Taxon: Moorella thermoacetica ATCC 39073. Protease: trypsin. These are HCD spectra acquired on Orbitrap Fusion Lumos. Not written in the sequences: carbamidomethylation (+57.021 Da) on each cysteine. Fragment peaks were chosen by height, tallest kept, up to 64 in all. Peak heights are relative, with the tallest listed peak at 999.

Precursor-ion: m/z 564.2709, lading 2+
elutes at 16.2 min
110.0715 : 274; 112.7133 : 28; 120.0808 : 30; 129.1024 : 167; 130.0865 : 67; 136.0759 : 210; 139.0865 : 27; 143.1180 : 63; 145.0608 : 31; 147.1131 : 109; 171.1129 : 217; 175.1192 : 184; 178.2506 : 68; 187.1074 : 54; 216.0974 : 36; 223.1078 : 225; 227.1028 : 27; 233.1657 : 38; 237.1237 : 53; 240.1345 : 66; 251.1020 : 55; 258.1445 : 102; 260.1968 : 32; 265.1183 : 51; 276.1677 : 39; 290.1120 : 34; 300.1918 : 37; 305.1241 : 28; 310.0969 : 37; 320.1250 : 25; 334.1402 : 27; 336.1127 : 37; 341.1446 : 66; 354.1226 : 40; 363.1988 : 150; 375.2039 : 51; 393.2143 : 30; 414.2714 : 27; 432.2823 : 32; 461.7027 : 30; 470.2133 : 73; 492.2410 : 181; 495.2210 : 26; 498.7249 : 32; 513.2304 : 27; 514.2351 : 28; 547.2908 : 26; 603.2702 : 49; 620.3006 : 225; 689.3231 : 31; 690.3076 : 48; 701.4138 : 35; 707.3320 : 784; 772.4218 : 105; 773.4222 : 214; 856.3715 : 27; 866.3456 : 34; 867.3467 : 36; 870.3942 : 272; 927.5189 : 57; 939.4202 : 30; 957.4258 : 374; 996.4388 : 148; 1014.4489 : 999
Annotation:
m/z 175.1192: y_1 +R
m/z 276.1677: y_2 +T
m/z 363.1988: y_3 +S
m/z 492.2410: y_4 +E
m/z 620.3006: y_5 +Q
m/z 707.3320: y_6 +S
m/z 870.3942: y_7 +Y
m/z 957.4258: y_8 +S
m/z 1014.4489: y_9 +G
m/z 171.1129: b_2 +IG
m/z 258.1445: b_3 +S
m/z 603.2702: y_5-NH3
m/z 689.3231: y_6-H2O
m/z 690.3076: y_6-NH3
m/z 939.4202: y_8-H2O
m/z 470.2133: y_8-H2O++
m/z 996.4388: y_9-H2O
m/z 498.7249: y_9-H2O++
m/z 240.1345: b_3-H2O
m/z 143.1180: a_2
m/z 145.0608: int GS
m/z 216.0974: int SQ
m/z 223.1078: int SY-CO
m/z 251.1020: int SY
m/z 136.0759: imm Y
Match: IGSYSQESTR
How sure: very high, 99%
Mods: none
Formula: C46H74N14O19
Calculated monoisotopic mass: 1126.5255 Da
Mass error: +1.6 ppm
Precursor neutral mass: 1126.527 Da
Stretches of unproven order: none